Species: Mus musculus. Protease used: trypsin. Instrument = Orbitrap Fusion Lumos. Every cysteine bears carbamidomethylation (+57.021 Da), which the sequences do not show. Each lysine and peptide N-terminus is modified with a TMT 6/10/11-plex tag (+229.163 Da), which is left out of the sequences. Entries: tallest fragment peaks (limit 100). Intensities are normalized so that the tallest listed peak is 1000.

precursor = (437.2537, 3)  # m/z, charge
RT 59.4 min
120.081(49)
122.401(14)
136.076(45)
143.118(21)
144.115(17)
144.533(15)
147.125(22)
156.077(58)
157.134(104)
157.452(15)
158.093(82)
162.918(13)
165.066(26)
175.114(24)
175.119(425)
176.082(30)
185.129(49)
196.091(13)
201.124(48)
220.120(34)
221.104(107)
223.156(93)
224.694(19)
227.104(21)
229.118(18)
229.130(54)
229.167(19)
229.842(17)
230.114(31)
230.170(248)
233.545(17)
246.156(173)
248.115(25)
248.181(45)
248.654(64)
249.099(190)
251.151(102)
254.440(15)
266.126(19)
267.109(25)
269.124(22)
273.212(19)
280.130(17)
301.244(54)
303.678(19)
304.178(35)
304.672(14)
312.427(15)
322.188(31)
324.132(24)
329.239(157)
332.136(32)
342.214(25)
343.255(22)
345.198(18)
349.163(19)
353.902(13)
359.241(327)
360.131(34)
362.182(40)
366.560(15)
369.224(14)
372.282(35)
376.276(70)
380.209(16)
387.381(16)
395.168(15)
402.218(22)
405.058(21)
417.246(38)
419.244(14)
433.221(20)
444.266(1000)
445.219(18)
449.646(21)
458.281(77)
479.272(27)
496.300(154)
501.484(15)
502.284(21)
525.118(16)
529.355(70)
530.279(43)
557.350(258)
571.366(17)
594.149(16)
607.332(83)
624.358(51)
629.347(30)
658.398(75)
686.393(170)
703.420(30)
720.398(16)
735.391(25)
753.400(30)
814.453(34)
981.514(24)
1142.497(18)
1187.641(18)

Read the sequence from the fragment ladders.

Precursor neutral mass is 1308.739 Da (m/z 437.2537, charge state 3+).

Reading from the C-terminal end, the y series starts at water plus a proton (19.018):
y1 175.119: +156.101 = R
y2 246.156: +71.037 = A
y3 359.241: +113.085 = L/I
y4 496.300: +137.059 = H
y5 624.358: +128.058 = Q
y6 753.400: +129.042 = E
y8 981.514: +228.114 = perhaps D + L/I, or E + V (order unknown)
Going from the last y ion to the whole peptide (MH+): 328.23 = V with the terminal +229.16

b series, read from the N-terminus, beginning at a proton (1.007):
b1 329.239: +328.232 = V with the terminal +229.16
b2 444.266: +115.027 = D
b3 557.350: +113.084 = L/I
b4 686.393: +129.043 = E
b5 814.453: +128.060 = Q

We match the spectrum to VDLEQHLAR, calculated mass 1308.735 Da. The mass differences alone cannot distinguish L from I.

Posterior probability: 99%
Assignments: {"internal-LA-CO": 157.13, "y1-NH3": 158.09, "y1": 175.12, "internal-LA": 185.13, "internal-DL-CO": 201.12, "internal-HL-CO": 223.16, "internal-DL": 229.12, "y2-NH3": 229.13, "whole tag": 230.17, "y2": 246.16, "y4^2+": 248.65, "internal-HL": 251.15, "internal-QH": 266.13, "a1": 301.24, "internal-HLA": 322.19, "b1": 329.24, "y3-NH3": 342.21, "y3": 359.24, "internal-EQH": 395.17, "b2": 444.27, "y4-NH3": 479.27, "y4": 496.30, "a3": 529.36, "b3": 557.35, "y5-NH3": 607.33, "y5": 624.36, "a4": 658.40, "b4": 686.39, "y6-H2O": 735.39, "y6": 753.40, "b5": 814.45, "y8": 981.51}